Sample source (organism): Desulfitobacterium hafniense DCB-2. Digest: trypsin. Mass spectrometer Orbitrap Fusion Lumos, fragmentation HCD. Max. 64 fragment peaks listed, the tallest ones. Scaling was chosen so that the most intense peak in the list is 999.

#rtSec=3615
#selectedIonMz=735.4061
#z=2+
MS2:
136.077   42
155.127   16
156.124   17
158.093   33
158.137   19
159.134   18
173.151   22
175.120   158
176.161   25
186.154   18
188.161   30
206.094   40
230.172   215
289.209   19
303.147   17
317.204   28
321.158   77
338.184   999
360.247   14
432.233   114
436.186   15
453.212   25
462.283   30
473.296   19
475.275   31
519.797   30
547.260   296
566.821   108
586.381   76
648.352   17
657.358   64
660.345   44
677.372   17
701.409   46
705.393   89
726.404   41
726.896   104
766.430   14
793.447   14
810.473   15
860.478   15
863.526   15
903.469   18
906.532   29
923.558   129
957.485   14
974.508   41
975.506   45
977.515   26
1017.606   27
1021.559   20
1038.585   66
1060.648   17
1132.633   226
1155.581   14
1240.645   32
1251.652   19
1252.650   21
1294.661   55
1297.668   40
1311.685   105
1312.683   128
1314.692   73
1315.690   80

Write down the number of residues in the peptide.
8 residues in total.

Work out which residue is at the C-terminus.
R (arginine).

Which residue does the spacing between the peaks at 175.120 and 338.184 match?
That is a gap of 163.064, so it matches tyrosine (Y) (residue mass 163.063).

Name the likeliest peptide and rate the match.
{"[+229.1629]-SDDIK[+229.1629]DYR": "99%"}

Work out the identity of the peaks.
imm. Y (136.08), y1-NH3 (158.09), y1 (175.12), whole tag (230.17), a1 (289.21), b1 (317.20), y2-NH3 (321.16), y2 (338.18), b2 (432.23), y3-NH3 (436.19), y3 (453.21), y5++ (462.28), int(K[+229.1629]D) (473.30), y6++ (519.80), b3 (547.26), b6++ (566.82), int(DIK[+229.1629]) (586.38), b7++ (648.35), b4 (660.35), int(DDIK[+229.1629]) (701.41), p-H2O++ (726.40), p-NH3++ (726.90), y4-NH3 (793.45), y4 (810.47), y5-NH3 (906.53), y5 (923.56), b5 (1017.61), y6-NH3 (1021.56), y6 (1038.59), b6 (1132.63)